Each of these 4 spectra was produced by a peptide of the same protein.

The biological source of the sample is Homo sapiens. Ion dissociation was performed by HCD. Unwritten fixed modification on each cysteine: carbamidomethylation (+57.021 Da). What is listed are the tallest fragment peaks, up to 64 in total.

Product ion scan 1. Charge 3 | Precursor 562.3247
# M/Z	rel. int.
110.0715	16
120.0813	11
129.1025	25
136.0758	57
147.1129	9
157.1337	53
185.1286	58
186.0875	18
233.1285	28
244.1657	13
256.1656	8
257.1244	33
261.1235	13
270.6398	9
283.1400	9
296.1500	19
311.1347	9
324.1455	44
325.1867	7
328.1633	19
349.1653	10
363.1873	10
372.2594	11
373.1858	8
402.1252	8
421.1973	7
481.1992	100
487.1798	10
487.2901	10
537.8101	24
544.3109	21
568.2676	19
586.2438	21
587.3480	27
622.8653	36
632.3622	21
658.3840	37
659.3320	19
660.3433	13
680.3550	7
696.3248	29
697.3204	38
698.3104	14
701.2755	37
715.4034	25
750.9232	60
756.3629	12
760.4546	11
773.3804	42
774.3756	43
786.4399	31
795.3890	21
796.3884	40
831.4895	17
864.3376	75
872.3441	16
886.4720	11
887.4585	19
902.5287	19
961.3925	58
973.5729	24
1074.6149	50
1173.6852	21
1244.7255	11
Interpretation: LAANAAVTAAAKGVLSEK
Confidence: high
Explained peaks: y1-H2O 129.1025 | y1 147.1129 | a2 157.1337 | b2 185.1286 | b3 256.1656 | AAN internal 257.1244 | AANA internal 328.1633 | y3 363.1873 | y10^2 487.2901 | y11^2 537.8101 | y12^2 587.3480 | y13^2 622.8653 | y6 632.3622 | y14^2 658.3840 | y15^2 715.4034 | y16^2 750.9232 | y7 760.4546 | y17^2 786.4399 | y8 831.4895 | y9 902.5287 | y10 973.5729 | y11 1074.6149 | y12 1173.6852 | y13 1244.7255

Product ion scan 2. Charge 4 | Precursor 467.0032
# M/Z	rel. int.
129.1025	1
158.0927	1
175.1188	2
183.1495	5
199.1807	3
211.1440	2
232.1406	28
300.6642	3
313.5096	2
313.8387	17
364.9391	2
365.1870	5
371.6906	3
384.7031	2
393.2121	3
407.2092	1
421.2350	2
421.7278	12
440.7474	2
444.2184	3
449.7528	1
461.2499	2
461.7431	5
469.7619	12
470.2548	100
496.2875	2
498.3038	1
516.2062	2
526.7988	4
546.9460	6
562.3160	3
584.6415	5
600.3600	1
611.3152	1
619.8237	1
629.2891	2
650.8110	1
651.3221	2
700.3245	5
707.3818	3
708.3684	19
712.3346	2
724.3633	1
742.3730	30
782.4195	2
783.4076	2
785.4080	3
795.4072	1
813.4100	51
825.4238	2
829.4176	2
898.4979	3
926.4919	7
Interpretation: LIRDEDALPLQ[Deamidated]RPDGR
Confidence: high
Explained peaks: y1-NH3 158.0927 | y1 175.1188 | LP-CO internal 183.1495 | a2 199.1807 | LP internal 211.1440 | y2 232.1406 | y5^2 300.6642 | y8^3 313.8387 | y6^2 365.1870 | b6^2 371.6906 | b7^2 407.2092 | y7^2 421.7278 | y4 444.2184 | y8-H2O^2 461.2499 | y8-NH3^2 461.7431 | y8^2 470.2548 | PLQ[Deamidated]R internal 496.2875 | b4 498.3038 | RDED internal 516.2062 | y9^2 526.7988 | y14^3 546.9460 | y10^2 562.3160 | y15^3 584.6415 | y11-NH3^2 611.3152 | y11^2 619.8237 | PLQ[Deamidated]RPD internal 708.3684 | y6-NH3 712.3346 | b6-H2O 724.3633 | b6 742.3730 | b7-H2O 795.4072 | b7 813.4100 | y7-NH3 825.4238 | a8 898.4979 | b8 926.4919

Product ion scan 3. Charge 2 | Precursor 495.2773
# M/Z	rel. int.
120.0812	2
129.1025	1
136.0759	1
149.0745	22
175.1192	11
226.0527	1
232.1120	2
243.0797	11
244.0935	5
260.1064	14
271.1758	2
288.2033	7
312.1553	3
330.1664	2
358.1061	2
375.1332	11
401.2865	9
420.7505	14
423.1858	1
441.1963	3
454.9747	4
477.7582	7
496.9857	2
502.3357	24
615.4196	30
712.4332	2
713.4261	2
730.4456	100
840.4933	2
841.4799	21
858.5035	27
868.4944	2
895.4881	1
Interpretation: MQDLTLIR
Confidence: high
Explained peaks: y1 175.1192 | a2 232.1120 | b2-NH3 243.0797 | QD internal 244.0935 | b2 260.1064 | y2-NH3 271.1758 | y2 288.2033 | DLT-H2O internal 312.1553 | DLT internal 330.1664 | b3-NH3 358.1061 | b3 375.1332 | y3 401.2865 | y7-H2O^2 420.7505 | y4 502.3357 | y5 615.4196 | y6-H2O 712.4332 | y6-NH3 713.4261 | y6 730.4456 | y7-H2O 840.4933 | y7-NH3 841.4799 | y7 858.5035

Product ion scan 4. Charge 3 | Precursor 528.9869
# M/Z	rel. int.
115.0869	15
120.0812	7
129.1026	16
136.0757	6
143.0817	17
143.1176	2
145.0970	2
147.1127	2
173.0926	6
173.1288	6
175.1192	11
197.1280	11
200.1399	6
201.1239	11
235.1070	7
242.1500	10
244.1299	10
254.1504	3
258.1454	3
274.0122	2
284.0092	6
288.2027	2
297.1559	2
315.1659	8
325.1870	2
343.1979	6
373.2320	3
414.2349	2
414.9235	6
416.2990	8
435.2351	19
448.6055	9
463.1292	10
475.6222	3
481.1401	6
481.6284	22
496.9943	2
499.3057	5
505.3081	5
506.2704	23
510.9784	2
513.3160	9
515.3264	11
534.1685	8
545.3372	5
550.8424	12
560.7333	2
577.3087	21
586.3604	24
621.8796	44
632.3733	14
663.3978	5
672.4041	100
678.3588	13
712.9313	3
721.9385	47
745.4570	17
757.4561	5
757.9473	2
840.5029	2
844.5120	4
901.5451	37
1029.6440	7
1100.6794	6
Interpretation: AAVTAAAKGVLSEKLR
Confidence: high
Explained peaks: a2 115.0869 | b2 143.0817 | TA-CO internal 145.0970 | TA internal 173.0926 | VT-CO internal 173.1288 | y1 175.1192 | y3-NH3^2 200.1399 | VT internal 201.1239 | b3 242.1500 | TAA internal 244.1299 | EK internal 258.1454 | y2 288.2027 | TAAA internal 315.1659 | b4-H2O 325.1870 | b4 343.1979 | y6^2 373.2320 | b5 414.2349 | y3 416.2990 | y13^3 448.6055 | y14^3 481.6284 | y15^3 505.3081 | y9^2 515.3264 | y4 545.3372 | y10^2 550.8424 | y11^2 586.3604 | y12^2 621.8796 | y5 632.3733 | y13-H2O^2 663.3978 | y13^2 672.4041 | y14-H2O^2 712.9313 | y14^2 721.9385 | y6 745.4570 | y15^2 757.4561 | y8 901.5451 | y9 1029.6440 | y10 1100.6794

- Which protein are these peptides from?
  Receptor expression-enhancing protein 2 (REEP2, Q9BRK0).

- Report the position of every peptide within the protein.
  LAANAAVTAAAKGVLSEK (128-145), AAVTAAAKGVLSEKLR (132-147), MQDLTLIR (151-158), LIRDEDALPLQRPDGR (156-171).

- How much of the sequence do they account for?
  Of the 252 residues in the protein, the peptides cover 41, or 16%.